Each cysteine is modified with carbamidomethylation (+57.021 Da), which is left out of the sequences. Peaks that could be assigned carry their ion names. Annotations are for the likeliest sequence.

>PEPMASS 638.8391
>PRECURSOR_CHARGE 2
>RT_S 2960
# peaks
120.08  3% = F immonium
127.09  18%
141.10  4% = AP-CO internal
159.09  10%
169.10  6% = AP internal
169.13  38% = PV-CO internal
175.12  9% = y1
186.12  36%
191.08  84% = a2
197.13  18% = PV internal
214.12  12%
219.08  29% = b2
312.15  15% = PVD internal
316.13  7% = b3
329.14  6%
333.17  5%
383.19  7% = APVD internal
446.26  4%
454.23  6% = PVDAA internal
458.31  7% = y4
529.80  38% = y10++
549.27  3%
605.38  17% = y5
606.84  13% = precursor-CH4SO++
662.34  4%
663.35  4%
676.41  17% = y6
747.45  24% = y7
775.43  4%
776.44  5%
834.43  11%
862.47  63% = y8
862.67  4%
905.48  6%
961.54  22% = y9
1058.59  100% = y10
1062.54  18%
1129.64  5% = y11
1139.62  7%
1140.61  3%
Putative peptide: M(ox)APVDAAFAVLR - 0.99
Error: -0.7 ppm
Intensity explained: 77%
Backbone bonds with an ion: 9 of 11
Protein match: DNA replication licensing factor MCM7 (mcm-7, O16297)
Position in protein: 665-676
Taxon: Caenorhabditis elegans
Precursor neutral mass: 1275.664 Da
Residues whose order the peaks leave open: A9-L11

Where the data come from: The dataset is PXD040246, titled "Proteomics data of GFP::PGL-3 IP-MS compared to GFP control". Sample from Caenorhabditis elegans. Sample details: material: embryos; treatment: heat stress (26 °C); extract: GFP-Trap immunoprecipitation. Digestion was done with trypsin. Instrument and fragmentation method: Orbitrap Exploris 480, HCD.